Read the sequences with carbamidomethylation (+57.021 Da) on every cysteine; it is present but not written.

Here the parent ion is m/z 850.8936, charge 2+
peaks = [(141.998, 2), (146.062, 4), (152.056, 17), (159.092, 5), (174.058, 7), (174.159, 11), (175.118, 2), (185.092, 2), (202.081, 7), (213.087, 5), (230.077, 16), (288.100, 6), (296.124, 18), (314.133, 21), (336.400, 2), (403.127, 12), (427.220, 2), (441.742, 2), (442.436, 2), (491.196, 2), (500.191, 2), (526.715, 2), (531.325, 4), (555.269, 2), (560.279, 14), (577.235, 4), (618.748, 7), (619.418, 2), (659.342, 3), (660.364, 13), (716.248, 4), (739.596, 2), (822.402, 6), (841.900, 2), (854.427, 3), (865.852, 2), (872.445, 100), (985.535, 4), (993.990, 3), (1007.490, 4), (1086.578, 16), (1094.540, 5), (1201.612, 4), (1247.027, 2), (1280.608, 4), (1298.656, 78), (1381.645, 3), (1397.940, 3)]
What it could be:
1) (ac)-MNDPDTLPDEVREK | 0.99
Formula: C70H113N19O28S; Theoretical neutral mass: 1699.7723 Da; Intensity explained: 73%; Cleavages seen: 9 of 13; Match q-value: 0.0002; Source protein: DMAP1-binding domain-containing protein (dip-2, A0A061AD00); Location: 1-14; Protein's organism: Caenorhabditis elegans
Interpreted peaks: [(531.325, "y4+"), (660.364, "y5+"), (872.445, "y7+"), (985.535, "y8+"), (1086.578, "y9+"), (1201.612, "y10+"), (1298.656, "y11+"), (174.058, "b1+"), (288.100, "b2+"), (403.127, "b3+"), (716.248, "b6+"), (854.427, "y7-H2O+"), (146.062, "a1+"), (185.092, "DP-CO internal"), (202.081, "ND-CO internal"), (213.087, "DP internal"), (230.077, "ND internal"), (296.124, "PDT-H2O internal"), (314.133, "PDT internal"), (427.220, "PDTL internal")]

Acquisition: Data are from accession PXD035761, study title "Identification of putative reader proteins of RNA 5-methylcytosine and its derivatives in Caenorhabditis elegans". The sample material stems from Caenorhabditis elegans. Conditions of this sample: material: whole worm lysate, RNA bait pulldown; time: gravid adult; medium: NGM plates with E. coli HB101. Proteins were proteolysed with trypsin. These spectra were measured on Q Exactive. These are deconvoluted peaks, so an ion of higher charge, the precursor included, can appear at its 1+ m/z.